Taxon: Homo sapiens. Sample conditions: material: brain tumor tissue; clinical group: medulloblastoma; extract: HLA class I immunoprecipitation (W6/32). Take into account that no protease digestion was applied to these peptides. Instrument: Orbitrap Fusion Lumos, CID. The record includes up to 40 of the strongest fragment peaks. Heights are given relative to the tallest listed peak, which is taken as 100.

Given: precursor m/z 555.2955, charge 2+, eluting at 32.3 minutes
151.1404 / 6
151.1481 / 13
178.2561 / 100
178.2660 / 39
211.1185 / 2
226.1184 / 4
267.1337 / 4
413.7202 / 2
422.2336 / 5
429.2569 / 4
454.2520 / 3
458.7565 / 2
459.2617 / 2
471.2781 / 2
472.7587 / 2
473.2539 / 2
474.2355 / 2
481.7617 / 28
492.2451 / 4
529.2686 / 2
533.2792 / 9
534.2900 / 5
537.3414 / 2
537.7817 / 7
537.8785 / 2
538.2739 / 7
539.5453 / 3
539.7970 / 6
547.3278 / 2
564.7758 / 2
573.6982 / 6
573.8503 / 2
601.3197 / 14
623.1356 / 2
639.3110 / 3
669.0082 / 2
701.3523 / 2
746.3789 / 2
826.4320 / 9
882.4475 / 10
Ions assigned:
211.12	b2-NH3
267.13	y2
413.72	b7-NH3++
422.23	b7++
454.25	b4-NH3
471.28	b4
472.76	b8++
474.24	y4-H2O
492.25	y4
601.32	b5-NH3
639.31	y5
826.43	b7-NH3
882.45	y7
Match: ARSRFPQTF
Chance of being right: 99%
Modifications: none | Molecular formula: C50H76N16O13 | Calculated mass: 1108.5778 Da | Precursor mass error: -1.2 ppm | Bonds covered: 5 of 8 | Source protein: Melanoma-associated antigen D1 (MAGED1, Q9Y5V3) | Taxon: Homo sapiens | Observed mass: 1108.576 Da | Residues whose order the peaks leave open: A1-R2, S3-R4, P6-Q7